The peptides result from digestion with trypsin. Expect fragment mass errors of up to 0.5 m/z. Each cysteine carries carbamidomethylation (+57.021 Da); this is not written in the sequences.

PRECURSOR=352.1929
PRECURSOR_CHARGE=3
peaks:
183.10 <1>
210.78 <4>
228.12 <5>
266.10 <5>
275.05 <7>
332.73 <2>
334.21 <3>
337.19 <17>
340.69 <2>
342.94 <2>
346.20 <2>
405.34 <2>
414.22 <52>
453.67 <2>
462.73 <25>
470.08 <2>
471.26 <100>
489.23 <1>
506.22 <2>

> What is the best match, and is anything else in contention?
* INYDEVR[Label:13C(6)15N(4)]K[Label:13C(6)15N(2)] [confident, 99%]

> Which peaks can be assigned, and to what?
  210.78 y3^2+
  275.05 y4^2+
  414.22 y6^2+
  471.26 y7^2+
  228.12 b2
  506.22 b4
  462.73 y7-17^2+ or y7-18^2+